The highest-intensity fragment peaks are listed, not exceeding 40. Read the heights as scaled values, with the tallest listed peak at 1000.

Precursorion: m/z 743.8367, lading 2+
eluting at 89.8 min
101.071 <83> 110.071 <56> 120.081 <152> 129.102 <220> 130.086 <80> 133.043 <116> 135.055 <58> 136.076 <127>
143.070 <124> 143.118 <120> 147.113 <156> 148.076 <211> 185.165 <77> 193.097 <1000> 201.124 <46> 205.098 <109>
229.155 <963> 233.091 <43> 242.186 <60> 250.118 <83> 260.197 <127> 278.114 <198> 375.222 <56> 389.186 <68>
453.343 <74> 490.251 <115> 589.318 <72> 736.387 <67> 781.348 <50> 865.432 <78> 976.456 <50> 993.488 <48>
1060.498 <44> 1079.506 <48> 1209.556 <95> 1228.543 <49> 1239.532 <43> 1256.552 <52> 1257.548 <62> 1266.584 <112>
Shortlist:
1) [Carbamidomethyl]-YGSEQEFVDDLK - probable
Molecular formula: C65H95N15O25; Monoisotopic mass: 1485.6624 Da; Error: -2.4 ppm; Explained intensity: 55%; Backbone bonds with an ion: 10 of 11; Source protein: Uridylate-specific endoribonuclease (ENDOU, P21128); Protein positions: 253-264; Residues whose order the peaks leave open: S3-E4
Labelled peaks:
147.113,y1
260.197,y2
375.222,y3
490.251,y4
589.318,y5
736.387,y6
865.432,y7
993.488,y8
1209.556,y10
1266.584,y11
278.114,b2
129.102,y1-H2O
130.086,y1-NH3
242.186,y2-H2O
976.456,y8-NH3
193.097,a1
250.118,a2
101.071,immonium Q
120.081,immonium F
136.076,immonium Y

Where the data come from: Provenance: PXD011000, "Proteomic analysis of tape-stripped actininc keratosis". Source species: Homo sapiens. Conditions of this sample: material: skin stratum corneum (tape strip); clinical group: actinic keratosis lesion. Protease used: trypsin. Instrument used: Q Exactive. Fragmentation used: HCD.